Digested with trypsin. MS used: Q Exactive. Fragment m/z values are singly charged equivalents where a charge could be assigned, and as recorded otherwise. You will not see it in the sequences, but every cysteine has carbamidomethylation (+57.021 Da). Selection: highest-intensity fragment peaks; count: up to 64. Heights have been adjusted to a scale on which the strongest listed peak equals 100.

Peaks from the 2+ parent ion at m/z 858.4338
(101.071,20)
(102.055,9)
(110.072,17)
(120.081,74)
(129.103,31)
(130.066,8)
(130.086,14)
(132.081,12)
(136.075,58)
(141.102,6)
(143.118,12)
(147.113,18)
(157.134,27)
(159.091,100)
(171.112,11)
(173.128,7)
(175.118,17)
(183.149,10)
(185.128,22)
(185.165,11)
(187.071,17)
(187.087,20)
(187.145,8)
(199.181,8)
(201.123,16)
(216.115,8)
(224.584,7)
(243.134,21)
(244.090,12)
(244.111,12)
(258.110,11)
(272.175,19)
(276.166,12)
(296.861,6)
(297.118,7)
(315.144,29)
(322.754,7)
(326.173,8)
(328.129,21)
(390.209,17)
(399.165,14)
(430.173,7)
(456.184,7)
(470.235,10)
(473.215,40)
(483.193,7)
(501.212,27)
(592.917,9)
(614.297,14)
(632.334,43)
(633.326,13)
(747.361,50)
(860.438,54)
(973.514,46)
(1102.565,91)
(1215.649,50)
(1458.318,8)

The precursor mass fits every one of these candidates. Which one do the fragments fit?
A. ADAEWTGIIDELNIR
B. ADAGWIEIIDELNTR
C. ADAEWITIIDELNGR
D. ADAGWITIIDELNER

(B)
Match counts for b and y ions: 3 for A, 13 for B, 3 for C and 7 for D.

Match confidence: almost certain
Marked peaks: 102.055 (Imm-E); 159.091 (Imm-W); 175.118 (y1); 187.071 (b2); 243.134 (int. IE); 244.090 (int. DAG); 258.110 (b3); 276.166 (y2); 297.118 (b4-H2O); 315.144 (int. AGW); 390.209 (y3); 430.173 (int. DAGW); 473.215 (a5); 483.193 (b5-H2O); 501.212 (b5); 614.297 (b6); 632.334 (y5); 747.361 (y6); 860.438 (y7); 973.514 (y8); 1102.565 (y9); 1215.649 (y10)